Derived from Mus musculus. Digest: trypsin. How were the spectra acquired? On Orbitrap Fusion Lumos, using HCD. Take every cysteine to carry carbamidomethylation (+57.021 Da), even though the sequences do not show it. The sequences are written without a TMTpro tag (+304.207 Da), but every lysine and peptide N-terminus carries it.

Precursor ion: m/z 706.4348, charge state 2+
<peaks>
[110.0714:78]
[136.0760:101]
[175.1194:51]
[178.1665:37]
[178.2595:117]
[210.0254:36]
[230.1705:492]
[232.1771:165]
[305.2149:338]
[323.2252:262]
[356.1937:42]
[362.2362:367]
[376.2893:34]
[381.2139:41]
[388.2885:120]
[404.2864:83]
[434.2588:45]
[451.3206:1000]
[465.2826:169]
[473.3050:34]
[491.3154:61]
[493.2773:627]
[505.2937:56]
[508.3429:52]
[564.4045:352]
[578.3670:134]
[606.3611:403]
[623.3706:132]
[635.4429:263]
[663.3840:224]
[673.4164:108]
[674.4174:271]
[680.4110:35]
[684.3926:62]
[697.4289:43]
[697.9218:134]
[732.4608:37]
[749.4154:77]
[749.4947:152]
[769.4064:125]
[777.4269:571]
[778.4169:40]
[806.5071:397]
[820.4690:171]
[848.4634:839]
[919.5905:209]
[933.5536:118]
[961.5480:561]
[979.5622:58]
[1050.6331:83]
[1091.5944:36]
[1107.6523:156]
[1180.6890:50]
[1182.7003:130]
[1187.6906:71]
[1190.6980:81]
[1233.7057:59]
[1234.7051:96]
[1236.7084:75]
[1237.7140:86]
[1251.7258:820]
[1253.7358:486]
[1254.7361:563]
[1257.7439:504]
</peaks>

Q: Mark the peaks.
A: 451.3206 [y1] | 564.4045 [y2] | 635.4429 [y3] | 806.5071 [y5] | 919.5905 [y6] | 1050.6331 [y7] | 362.2362 [b1] | 493.2773 [b2] | 606.3611 [b3] | 663.3840 [b4] | 777.4269 [b5] | 848.4634 [b6] | 961.5480 [b7] | 732.4608 [y4-NH3] | 465.2826 [a2] | 578.3670 [a3] | 820.4690 [a6] | 933.5536 [a7] | 697.4289 [precursor-H2O^2] | 697.9218 [precursor-NH3^2] | 356.1937 [internal LGNA] | 305.2149 [whole tag]

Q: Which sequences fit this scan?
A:
#1 GMLGNAIK | secure

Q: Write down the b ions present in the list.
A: b1, b2, b3, b4, b5, b6 and b7.

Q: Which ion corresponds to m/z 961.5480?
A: The ion at m/z 961.5480 is b7, corresponding to the first 7 residues (GMLGNAI), charge 1+.

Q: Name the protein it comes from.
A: Phospholipid hydroperoxide glutathione peroxidase GPX4 (Gpx4, O70325), residues 155 to 162; number of other genes with the same peptide: 1.